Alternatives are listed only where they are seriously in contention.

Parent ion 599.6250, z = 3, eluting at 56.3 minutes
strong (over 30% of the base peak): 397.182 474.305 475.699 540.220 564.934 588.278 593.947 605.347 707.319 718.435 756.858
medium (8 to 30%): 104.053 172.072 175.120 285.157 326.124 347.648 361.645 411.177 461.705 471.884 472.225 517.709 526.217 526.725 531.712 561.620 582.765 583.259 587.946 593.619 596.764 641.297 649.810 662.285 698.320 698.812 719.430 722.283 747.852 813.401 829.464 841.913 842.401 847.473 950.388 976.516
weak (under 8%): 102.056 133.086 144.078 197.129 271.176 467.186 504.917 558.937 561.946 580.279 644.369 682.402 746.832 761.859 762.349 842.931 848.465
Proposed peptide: NGLVDNAVEELMSVLR with a calcium ion in place of two protons (+37.947 Da); the site is not settled
Match confidence: 90%
Protein's organism: Methanococcus maripaludis
Annotation: 102.056 is immonium E | 104.053 is immonium M | 144.078 is a2+ | 172.072 is b2+ | 175.120 is y1+ | 271.176 is y2-NH3+ | 285.157 is b3+ | 474.305 is y4+ | 593.619 is parent-H2O+++ | 593.947 is parent-NH3+++ | 605.347 is y5+ | 698.320 is y12-H2O++ | 698.812 is y12-NH3++ | 707.319 is y12++ | 718.435 is y6+ | 722.283 is b7+ | 747.852 is y13-H2O++ | 756.858 is y13++ | 813.401 is y14++ | 829.464 is y7-H2O+ | 841.913 is y15++ | 847.473 is y7+ | 950.388 is b9+ | 976.516 is y8+

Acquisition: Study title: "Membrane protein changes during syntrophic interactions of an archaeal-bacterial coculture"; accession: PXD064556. Organisms in this study: Nitratidesulfovibrio vulgaris str. Hildenborough and Methanococcus maripaludis S2. Sample conditions: treatment: monoculture; material: whole cells; medium: CCMA medium, anaerobic, 37 °C; time: stationary phase. Proteolysis: trypsin. How were the spectra acquired? On Orbitrap Exploris 480, using HCD.